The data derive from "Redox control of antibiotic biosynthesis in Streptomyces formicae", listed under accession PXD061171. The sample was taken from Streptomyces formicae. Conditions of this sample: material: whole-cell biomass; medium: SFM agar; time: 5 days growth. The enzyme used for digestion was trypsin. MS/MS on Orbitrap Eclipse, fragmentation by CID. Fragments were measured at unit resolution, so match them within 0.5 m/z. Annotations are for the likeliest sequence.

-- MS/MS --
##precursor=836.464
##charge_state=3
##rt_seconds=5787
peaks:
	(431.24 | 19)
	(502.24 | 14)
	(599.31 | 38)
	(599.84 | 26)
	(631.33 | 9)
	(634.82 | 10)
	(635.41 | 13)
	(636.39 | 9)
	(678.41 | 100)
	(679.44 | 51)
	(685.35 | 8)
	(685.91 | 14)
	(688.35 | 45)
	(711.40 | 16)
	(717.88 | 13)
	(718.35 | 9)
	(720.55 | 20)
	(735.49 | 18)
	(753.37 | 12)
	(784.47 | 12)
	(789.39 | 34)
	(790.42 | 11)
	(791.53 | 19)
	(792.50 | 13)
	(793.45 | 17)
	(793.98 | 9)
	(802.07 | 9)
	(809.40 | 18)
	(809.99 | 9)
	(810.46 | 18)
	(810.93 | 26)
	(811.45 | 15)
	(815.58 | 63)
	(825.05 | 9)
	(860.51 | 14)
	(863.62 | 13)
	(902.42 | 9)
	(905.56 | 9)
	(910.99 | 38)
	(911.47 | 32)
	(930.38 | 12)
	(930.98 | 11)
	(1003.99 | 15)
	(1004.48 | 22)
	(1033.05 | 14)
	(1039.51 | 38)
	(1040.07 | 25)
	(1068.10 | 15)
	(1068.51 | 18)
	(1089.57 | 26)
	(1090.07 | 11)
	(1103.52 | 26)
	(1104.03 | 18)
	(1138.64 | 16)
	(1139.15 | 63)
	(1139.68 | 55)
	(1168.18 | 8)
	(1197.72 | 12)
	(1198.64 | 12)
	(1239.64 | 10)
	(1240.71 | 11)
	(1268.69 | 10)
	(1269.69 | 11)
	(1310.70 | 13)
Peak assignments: y6 678.41, y7 +L 791.53, y11 1239.64, y12 +A 1310.70, b4 735.49, b6 +GA 863.62, b9 +GNY 1197.72, b9++ 599.31, b10 +A 1268.69, b10++ 634.82, b11++ +T 685.35, y10 or b19++ 1138.64, y6 iso1 679.44
Leading candidate: (tmtpro)-LAFVGAGNYATSM(ox)LLPHLVGR
Confidence: 0.99
PTMs: a TMTpro tag on the N-terminus and oxidation on M13 | Molecular formula: C108[13C]7H184N28[15N]2O30S | Backbone bonds with an ion: 7 of 20 | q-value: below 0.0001 | Protein: Myo-inositol 2-dehydrogenase (KY5_0161c, A0A291Q0G0) | Measured neutral mass: 2506.370 Da